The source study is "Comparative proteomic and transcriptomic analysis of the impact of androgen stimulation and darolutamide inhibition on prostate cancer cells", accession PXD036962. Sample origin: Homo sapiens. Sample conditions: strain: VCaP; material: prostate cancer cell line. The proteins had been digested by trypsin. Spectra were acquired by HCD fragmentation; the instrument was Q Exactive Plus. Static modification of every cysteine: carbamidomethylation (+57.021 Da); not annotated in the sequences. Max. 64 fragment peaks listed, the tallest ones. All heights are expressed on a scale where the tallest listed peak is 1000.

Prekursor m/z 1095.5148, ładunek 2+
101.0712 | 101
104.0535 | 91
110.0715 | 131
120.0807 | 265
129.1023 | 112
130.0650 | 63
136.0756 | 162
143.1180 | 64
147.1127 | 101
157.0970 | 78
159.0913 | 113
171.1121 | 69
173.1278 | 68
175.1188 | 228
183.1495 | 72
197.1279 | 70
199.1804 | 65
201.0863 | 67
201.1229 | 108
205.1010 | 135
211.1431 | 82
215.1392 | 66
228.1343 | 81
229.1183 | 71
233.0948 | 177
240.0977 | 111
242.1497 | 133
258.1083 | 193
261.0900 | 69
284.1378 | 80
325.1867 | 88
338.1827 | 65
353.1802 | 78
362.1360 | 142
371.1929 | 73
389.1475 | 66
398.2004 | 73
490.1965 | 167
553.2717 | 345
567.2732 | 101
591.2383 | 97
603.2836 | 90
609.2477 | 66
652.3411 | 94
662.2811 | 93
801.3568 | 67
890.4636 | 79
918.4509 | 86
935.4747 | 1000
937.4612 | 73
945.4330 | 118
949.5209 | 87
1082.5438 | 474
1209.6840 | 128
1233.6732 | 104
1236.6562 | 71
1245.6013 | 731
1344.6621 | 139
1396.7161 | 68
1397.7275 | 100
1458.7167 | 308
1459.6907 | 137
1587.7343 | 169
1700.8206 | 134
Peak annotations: 175.1188: y1; 338.1827: y2; 553.2717: y4; 652.3411: y5; 935.4747: y7; 1082.5438: y8; 1245.6013: y9; 1344.6621: y10; 1458.7167: y11; 1700.8206: y13; 233.0948: b2; 362.1360: b3; 490.1965: b4; 603.2836: b5; 945.4330: b8; 918.4509: y7-NH3; 205.1010: a2; 240.0977: int(EQ-H2O); 242.1497: int(QL); 258.1083: int(EQ); 261.0900: int(ME); 284.1378: int(PW); 353.1802: int(EQL-H2O); 371.1929: int(EQL); 389.1475: int(MEQ); 101.0712: imm Q; 104.0535: imm M; 120.0807: imm F; 136.0756: imm Y; 159.0913: imm W
Possible sequences:
#1 TMEQLENVYFPWVSQYR: fairly confident
Mods: none; Molecular formula: C101H144N24O29S; Calculated mass: 2189.0252 Da; Precursor mass error: -4.6 ppm; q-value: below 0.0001; Source protein: Exocyst complex component 6 (EXOC6, Q8TAG9); Species: Homo sapiens; Measured neutral mass: 2189.015 Da